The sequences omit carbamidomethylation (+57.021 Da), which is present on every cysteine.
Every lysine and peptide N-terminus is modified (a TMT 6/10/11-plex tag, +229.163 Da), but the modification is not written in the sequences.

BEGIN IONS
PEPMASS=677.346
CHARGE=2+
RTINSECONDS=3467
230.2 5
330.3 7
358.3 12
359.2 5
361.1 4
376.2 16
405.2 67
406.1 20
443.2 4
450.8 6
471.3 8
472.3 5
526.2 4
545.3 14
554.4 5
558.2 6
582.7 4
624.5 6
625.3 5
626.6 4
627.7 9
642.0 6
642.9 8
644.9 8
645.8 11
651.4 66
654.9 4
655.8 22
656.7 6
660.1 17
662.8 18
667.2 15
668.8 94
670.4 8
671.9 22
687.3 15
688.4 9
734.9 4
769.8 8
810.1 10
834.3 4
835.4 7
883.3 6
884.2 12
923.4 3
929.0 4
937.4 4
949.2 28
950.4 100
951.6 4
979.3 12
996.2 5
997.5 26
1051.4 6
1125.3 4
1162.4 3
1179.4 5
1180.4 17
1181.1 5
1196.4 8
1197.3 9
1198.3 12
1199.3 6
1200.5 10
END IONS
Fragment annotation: y3 +TER 405.2 | y5 +FD 667.2 | y7 +SE 883.3 | b1 +Q 358.3 | b2 +L 471.3 | b3 +S 558.2 | b4 +E 687.3 | b5 +F 834.3 | b6 +D 949.2 | b8 +TE 1179.4 | y8-NH3 979.3 | b4-NH3 670.4 | b8-NH3 1162.4 | a1 330.3 | a2 443.2 | y3 13C 406.1
Peptide: QLSEFDTER - 99%
Modified residues: only the fixed ones
Formula: C55[13C]4H93N14[15N]O21
Calculated monoisotopic mass: 1352.6775 Da
Explained intensity: 25%
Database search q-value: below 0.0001
Organism: Mus musculus

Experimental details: Organism: Mus musculus. The proteins had been digested by trypsin. Fragmentation method: CID. Expect fragment mass errors of up to 0.5 m/z.